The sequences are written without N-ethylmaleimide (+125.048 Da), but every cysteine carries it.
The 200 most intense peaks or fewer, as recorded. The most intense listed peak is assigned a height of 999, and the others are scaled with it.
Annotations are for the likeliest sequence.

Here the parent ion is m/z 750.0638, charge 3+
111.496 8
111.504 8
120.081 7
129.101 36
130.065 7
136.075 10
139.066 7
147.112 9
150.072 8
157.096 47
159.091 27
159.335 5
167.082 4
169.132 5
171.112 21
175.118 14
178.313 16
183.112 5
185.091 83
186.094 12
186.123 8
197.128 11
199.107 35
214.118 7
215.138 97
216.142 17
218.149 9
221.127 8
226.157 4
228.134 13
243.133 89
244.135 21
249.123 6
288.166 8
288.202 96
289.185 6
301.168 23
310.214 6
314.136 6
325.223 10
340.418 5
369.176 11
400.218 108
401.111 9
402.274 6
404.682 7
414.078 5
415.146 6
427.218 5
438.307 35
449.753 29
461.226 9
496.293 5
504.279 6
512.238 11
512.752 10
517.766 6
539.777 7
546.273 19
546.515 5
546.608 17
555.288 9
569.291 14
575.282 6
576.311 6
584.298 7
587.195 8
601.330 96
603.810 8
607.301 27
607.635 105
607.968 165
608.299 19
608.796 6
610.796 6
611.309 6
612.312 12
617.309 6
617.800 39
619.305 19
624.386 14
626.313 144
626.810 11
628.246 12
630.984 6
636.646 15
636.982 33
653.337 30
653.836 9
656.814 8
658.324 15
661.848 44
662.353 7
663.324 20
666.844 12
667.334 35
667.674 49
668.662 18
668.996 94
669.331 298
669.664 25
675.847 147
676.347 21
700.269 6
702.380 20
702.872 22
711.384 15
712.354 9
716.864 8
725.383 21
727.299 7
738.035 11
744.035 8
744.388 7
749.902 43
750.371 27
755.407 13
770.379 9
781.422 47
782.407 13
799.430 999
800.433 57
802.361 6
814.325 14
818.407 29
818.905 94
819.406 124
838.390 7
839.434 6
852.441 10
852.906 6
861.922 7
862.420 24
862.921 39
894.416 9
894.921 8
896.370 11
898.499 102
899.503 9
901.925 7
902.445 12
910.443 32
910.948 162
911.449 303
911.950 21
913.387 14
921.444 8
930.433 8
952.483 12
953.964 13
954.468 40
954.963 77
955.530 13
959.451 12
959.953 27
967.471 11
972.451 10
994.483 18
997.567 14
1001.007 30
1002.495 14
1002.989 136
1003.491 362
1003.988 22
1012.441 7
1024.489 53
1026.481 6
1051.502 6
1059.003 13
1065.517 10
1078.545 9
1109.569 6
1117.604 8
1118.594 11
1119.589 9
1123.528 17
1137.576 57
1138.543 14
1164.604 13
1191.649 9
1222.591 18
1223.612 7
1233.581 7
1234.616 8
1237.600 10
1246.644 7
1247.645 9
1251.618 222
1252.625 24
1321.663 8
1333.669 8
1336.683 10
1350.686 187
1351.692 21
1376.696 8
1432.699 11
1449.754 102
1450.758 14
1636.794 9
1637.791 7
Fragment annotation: 175.12 y1, 288.20 y2, 504.28 y4, 601.33 y5, 301.17 y5++, 702.38 y6, 799.43 y7, 400.22 y7++, 898.50 y8, 449.75 y8++, 997.57 y9, 226.16 b2, 325.22 b3, 438.31 b4, 624.39 b5, 852.44 b6, 1024.49 b8, 512.75 b8++, 1137.58 b9, 569.29 b9++, 1251.62 b10, 626.31 b10++, 1350.69 b11, 675.85 b11++, 1449.75 b12, 725.38 b12++, 584.30 y5-NH3, 781.42 y7-H2O, 782.41 y7-NH3, 661.85 y12-NH3++, 953.96 y16-NH3++, 617.31 b10-H2O++, 617.80 b10-NH3++, 1333.67 b11-NH3, 666.84 b11-H2O++, 667.33 b11-NH3++, 716.86 b12-NH3++, 744.39 prec-NH3+++, 169.13 PV-CO internal, 171.11 PT-CO internal, 186.12 NV-CO internal, 197.13 PV internal, 199.11 PT internal, 214.12 NV internal, 228.13 LN internal, 310.21 PVI internal, 314.14 PTD internal, 401.11 CGD internal, 415.15 WC internal, 496.29 PVIW internal, 512.24 PTPTD internal, 587.20 WCGD internal, 159.09 imm(W), 626.81 b10++ 13C, 662.35 y12-NH3++ 13C, 676.35 b11++ 13C, 800.43 y7 13C, 899.50 y8 13C, 1252.63 b10 13C, 1351.69 b11 13C, 1450.76 b12 13C
Peptide: KPVIWCGDLNVVPTPTDIR
ID confidence: very strong
Also possible: none close
Mods: only the fixed ones
Chemical formula: C102H162N26O29S
Calculated monoisotopic mass: 2247.1722 Da
Error: -1.2 ppm
Measured neutral mass: 2247.170 Da
Stretches of unproven order: K1-P2, G7-D8, T16-D17
Apparently also in the isolation window: IEPSPSPYEEYSSHLQLAAK (3+), giving 147.11 y1, 218.15 y2, 243.13 b2, 289.19 y3, 402.27 y4, 427.22 b4, 1117.60 y10, 1246.64 y11

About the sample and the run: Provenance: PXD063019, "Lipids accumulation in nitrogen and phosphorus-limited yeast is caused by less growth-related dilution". The study's record names Yarrowia lipolytica and Rhodotorula toruloides. Sample conditions: strain: IFO0880; material: cells; method: label-free data-dependent acquisition, Orbitrap Fusion Lumos. Cleaved with trypsin. Fragmentation: HCD.